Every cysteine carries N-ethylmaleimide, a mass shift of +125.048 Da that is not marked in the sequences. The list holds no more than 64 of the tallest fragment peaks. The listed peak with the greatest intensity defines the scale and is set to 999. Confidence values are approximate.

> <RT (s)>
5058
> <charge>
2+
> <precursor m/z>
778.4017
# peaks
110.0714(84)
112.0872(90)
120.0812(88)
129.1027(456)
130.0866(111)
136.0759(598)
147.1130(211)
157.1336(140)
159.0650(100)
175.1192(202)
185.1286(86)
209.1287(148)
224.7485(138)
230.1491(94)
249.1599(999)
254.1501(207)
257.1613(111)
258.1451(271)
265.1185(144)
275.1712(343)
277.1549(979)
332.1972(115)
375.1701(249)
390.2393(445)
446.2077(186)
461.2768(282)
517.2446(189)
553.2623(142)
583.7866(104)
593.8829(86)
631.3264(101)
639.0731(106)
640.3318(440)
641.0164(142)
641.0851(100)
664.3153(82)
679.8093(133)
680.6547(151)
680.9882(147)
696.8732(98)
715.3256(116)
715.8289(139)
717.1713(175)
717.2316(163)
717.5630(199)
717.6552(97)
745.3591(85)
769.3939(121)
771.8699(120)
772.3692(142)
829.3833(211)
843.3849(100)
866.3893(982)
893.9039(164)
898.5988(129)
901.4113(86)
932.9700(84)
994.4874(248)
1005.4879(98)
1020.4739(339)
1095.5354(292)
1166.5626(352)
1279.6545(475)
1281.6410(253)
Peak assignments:
| m/z | ion |
|---|---|
| 147.1130 | y1 +K |
| 275.1712 | y2 +Q |
| 553.2623 | y4 +YD |
| 866.3893 | y7 +PSE |
| 994.4874 | y8 +K |
| 1095.5354 | y9 +T |
| 1166.5626 | y10 +A |
| 583.7866 | y10++ |
| 1279.6545 | y11 +L |
| 640.3318 | y11++ |
| 696.8732 | y12++ +I |
| 277.1549 | b2 +YI |
| 390.2393 | b3 +L |
| 461.2768 | b4 +A |
| 1281.6410 | b11 |
| 129.1027 | y1-H2O |
| 130.0866 | y1-NH3 |
| 257.1613 | y2-H2O |
| 258.1451 | y2-NH3 |
| 631.3264 | y11-H2O++ |
| 249.1599 | a2 |
| 769.3939 | parent-H2O++ |
| 157.1336 | int. LA-CO |
| 185.1286 | int. LA |
| 230.1491 | int. TK |
| 136.0759 | imm Y |
Interpretation: YILATKPSEYDQK
Estimated probability: 99%
Chemical formula: C71H110N16O23 | Explained intensity: 62% | Bond coverage: 9 of 12 | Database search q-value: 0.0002 | From protein: long-chain-fatty-acid--CoA ligase (Fatp1, E1JHE4) | Position in protein: 444-456 | Observed mass: 1554.789 Da | Order not fixed by the main ion series: P7-E9, Y10-D11

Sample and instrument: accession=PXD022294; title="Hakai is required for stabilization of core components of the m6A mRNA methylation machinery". Organism: Drosophila melanogaster. Protease used: trypsin. Peptides were fragmented with HCD and the spectra were recorded on Q Exactive Plus.